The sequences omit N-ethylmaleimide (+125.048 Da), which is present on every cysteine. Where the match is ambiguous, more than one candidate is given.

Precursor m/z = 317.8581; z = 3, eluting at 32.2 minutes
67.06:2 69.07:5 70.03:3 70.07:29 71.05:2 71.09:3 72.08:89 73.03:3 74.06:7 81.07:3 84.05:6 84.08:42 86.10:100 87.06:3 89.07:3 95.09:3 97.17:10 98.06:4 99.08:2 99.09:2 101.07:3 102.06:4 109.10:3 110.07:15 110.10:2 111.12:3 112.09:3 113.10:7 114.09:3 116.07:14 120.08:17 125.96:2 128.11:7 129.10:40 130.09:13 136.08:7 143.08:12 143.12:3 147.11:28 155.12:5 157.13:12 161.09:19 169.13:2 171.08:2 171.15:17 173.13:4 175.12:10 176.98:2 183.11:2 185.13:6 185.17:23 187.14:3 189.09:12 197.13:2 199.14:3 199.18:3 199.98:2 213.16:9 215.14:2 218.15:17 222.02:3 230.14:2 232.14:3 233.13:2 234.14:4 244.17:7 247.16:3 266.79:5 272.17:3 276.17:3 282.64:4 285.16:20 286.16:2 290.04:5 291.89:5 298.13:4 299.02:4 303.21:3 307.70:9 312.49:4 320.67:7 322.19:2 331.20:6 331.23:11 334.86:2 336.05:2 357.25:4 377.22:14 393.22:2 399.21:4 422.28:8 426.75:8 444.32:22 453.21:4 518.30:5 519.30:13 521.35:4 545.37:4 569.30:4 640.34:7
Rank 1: VVLAHSTPK, probable
Mass error: -2.6 ppm
Bonds covered: 6 of 8
Protein: LDL receptor protein 1, isoform F (LRP1, A0A0B4KFD1)
Position in protein: 2518-2526
Precursor neutral mass: 950.552 Da
Assigned peaks: 70.07 is imm. P; 72.08 is imm. V; 74.06 is y1++; 84.08 is imm. K-NH3; 86.10 is imm. L/I; 110.07 is imm. H; 129.10 is y1-H2O+; 130.09 is y1-NH3+; 147.11 is y1+; 157.13 is internal LA-CO; 161.09 is internal ST-CO; 171.08 is internal ST-H2O; 171.15 is a2+; 185.13 is internal LA; 185.17 is internal VL-CO; 189.09 is internal ST; 199.14 is b2+; 213.16 is internal VL; 244.17 is y2+; 285.16 is y5++; 320.67 is y6++; 322.19 is internal LAH; 377.22 is y7++; 426.75 is y8++; 569.30 is y5+; 640.34 is y6+

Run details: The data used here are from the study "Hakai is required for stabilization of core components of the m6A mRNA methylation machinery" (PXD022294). Sample organism: Drosophila melanogaster. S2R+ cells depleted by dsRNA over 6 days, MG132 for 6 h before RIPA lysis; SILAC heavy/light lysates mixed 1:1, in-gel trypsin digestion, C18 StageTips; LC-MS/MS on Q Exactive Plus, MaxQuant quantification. Experimental condition: strain: S2R+; material: cells; genotype: control knockdown (lacZ dsRNA). Enzyme used for proteolysis: trypsin. Setup: Q Exactive Plus, HCD.